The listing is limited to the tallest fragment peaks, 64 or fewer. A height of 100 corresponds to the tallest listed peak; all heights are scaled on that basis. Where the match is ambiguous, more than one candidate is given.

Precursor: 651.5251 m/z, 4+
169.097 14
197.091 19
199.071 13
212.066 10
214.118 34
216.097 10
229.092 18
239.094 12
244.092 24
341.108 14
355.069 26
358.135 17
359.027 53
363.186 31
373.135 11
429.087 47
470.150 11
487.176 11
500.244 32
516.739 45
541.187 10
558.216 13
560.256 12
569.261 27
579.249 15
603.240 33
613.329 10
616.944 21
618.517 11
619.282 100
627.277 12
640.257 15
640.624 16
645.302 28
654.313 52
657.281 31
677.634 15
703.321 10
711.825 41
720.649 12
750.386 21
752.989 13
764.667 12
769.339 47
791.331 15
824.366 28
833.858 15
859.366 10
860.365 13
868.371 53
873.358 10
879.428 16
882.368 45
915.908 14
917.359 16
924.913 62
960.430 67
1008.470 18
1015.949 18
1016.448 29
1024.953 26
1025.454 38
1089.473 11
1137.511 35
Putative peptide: VNNEEAIS[Phospho]EDDGIEEEHIHSEK
Match probability: 0.99
Mods: phosphorylation on S8; Molecular formula: C103H160N29O48P; Theoretical neutral mass: 2602.0708 Da; Intensity explained: 54%; Bond coverage: 14 of 21; Residues whose order the peaks leave open: V1-N2, N3-A6, G12-I13, S20-K22
Ions assigned:
  197.091 b2-NH3
  214.118 b2
  216.097 internal NE-CO
  229.092 internal NN
  244.092 internal NE
  358.135 internal NNE
  363.186 y3
  373.135 internal NEE
  487.176 internal NNEE
  500.244 y4
  560.256 y9-H2O++
  569.261 y9++
  613.329 y5
  640.257 b6-NH3
  645.302 y11-H2O++
  654.313 y11++
  657.281 b6
  711.825 y12++
  750.386 y6
  769.339 y13++
  833.858 y14++
  868.371 y15-H3PO4++
  879.428 y7
  917.359 y15++
  924.913 y16-H3PO4++
  960.430 y17-H3PO4++
  1008.470 y8
  1024.953 y18-H3PO4++
  1025.454 y18-H3PO4++ M+1
  1089.473 y19-H3PO4++
  1137.511 y9

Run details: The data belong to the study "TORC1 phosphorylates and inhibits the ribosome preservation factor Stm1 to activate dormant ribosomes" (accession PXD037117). Species listed for the study: Saccharomyces cerevisiae and Homo sapiens. The study asks how TORC1 controls dormant ribosomes held by the preservation factor Stm1 under rapamycin or nitrogen starvation, and whether TORC1 phosphorylates Stm1 on re-feeding; the mammalian ortholog SERBP1 is also studied. Sample conditions: extract: phosphopeptides (Fe(III)-IMAC enrichment). Note that the instrument was Orbitrap Fusion Lumos.